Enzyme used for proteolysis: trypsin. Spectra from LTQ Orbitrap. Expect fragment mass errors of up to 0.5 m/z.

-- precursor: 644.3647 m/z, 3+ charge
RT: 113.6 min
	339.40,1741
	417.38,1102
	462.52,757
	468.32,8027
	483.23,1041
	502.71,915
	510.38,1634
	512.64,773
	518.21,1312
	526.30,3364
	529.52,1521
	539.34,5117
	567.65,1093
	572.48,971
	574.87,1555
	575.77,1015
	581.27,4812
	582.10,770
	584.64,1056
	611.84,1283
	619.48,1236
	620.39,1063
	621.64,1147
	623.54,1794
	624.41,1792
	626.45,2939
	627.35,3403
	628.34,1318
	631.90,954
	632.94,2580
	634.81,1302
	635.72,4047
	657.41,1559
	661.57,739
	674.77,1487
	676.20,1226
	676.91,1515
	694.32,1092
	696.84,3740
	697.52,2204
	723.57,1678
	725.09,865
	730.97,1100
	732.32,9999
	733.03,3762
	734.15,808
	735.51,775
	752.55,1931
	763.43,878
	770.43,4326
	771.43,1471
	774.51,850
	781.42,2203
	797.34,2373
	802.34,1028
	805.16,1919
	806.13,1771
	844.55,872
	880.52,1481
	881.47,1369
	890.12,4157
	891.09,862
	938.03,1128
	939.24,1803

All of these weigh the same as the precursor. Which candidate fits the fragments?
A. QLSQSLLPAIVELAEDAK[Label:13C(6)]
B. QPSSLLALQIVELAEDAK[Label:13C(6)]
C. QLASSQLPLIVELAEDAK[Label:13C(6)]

(A)
Matched b and y ions stand at 10 for A, 7 for B and 5 for C.

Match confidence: secure, 99%
Annotated peaks: 339.40 is y3, 468.32 is y4, 539.34 is y5, 781.42 is y7, 880.52 is y8, 581.27 is y11++, 657.41 is b6, 770.43 is b7, 696.84 is b13++, 732.32 is b14++, 890.12 is b17++, 763.43 is y7-H2O, 526.30 is b10++ or b5-H2O, 771.43 is b7 iso1